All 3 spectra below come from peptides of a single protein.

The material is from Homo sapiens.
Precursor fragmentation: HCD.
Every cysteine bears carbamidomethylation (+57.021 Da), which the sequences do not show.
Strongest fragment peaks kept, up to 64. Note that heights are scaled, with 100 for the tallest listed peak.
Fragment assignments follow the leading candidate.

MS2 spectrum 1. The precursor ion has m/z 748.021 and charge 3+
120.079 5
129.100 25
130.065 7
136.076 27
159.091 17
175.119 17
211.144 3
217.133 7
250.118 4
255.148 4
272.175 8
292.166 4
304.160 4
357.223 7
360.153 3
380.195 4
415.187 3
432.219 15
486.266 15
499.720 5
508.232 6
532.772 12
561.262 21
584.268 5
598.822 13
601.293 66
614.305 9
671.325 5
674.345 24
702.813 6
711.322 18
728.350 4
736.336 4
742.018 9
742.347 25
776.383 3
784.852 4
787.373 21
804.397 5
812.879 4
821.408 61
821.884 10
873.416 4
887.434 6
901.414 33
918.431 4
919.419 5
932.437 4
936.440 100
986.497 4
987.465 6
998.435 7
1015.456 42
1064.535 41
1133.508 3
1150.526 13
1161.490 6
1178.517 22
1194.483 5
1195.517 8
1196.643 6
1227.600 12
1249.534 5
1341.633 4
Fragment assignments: 175.12 is y1, 304.16 is y2, 432.22 is y3, 561.26 is y4, 674.35 is y5, 821.41 is y6, 936.44 is y7, 1064.54 is y8, 532.77 is y8^2, 1227.60 is y9, 614.31 is y9^2, 1341.63 is y10, 671.33 is y10^2, 728.35 is y11^2, 357.22 is b3, 486.27 is b4, 601.29 is b5, 787.37 is b6, 901.41 is b7, 1015.46 is b8, 508.23 is b8^2, 1178.52 is b9, 711.32 is b11^2, 784.85 is b12^2, 918.43 is y7-H2O, 919.42 is y7-NH3, 812.88 is y12-NH3^2, 584.27 is b5-NH3, 998.44 is b8-NH3, 499.72 is b8-NH3^2, 1161.49 is b9-NH3, 702.81 is b11-NH3^2, 873.42 is a7, 987.47 is a8, 1150.53 is a9, 742.02 is prec-H2O^3, 742.35 is prec-NH3^3, 292.17 is int YK, 120.08 is imm. F, 136.08 is imm. Y, 159.09 is imm. W
Suggested sequence: RSIEDWNNYKDFLEQER (99%)

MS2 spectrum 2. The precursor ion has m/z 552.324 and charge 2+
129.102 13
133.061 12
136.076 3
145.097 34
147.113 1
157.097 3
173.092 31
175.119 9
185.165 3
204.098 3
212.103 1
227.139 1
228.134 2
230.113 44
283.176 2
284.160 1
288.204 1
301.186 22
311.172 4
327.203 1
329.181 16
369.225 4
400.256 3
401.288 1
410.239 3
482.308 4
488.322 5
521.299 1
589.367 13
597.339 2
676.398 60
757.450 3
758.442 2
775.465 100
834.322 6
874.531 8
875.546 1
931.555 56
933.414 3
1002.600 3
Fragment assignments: 175.12 is y1, 288.20 is y2, 401.29 is y3, 488.32 is y4, 589.37 is y5, 676.40 is y6, 775.47 is y7, 874.53 is y8, 931.56 is y9, 1002.60 is y10, 173.09 is b2, 230.11 is b3, 329.18 is b4, 757.45 is y7-H2O, 758.44 is y7-NH3, 212.10 is b3-H2O, 311.17 is b4-H2O, 410.24 is b5-H2O, 145.10 is a2, 301.19 is a4, 129.10 is int GV-CO, 157.10 is int GV, 228.13 is int AGV, 327.20 is int AGVV
Suggested sequence: TAGVVSTSLIR (99%)

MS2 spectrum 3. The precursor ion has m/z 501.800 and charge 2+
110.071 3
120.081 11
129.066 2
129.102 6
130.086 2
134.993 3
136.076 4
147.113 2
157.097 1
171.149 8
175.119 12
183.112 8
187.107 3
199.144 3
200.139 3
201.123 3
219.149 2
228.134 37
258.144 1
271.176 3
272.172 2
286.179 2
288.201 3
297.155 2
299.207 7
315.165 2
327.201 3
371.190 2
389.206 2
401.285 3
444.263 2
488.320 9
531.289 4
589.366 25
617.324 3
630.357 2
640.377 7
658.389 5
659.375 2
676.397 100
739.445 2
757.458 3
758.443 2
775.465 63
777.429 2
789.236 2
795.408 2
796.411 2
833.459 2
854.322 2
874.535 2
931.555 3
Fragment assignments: 175.12 is y1, 288.20 is y2, 401.29 is y3, 488.32 is y4, 589.37 is y5, 676.40 is y6, 775.47 is y7, 874.54 is y8, 931.56 is y9, 129.07 is b2, 228.13 is b3, 327.20 is b4, 271.18 is y2-NH3, 286.18 is y5-H2O^2, 658.39 is y6-H2O, 659.38 is y6-NH3, 757.46 is y7-H2O, 758.44 is y7-NH3, 200.14 is a3, 299.21 is a4, 129.10 is int GV-CO, 157.10 is int GV, 171.15 is int VV-CO, 183.11 is int SL-H2O, 187.11 is int VS, 199.14 is int VV, 201.12 is int SL
Suggested sequence: AGVVSTSLIR (99%)

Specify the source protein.
HLA class II histocompatibility antigen, DQ beta 2 chain (HLA-DQB2, P05538).

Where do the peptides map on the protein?
RSIEDWNNYKDFLEQER (87-103), TAGVVSTSLIR (170-180), AGVVSTSLIR (171-180).

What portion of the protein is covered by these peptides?
28 of the 268 residues, or 10%.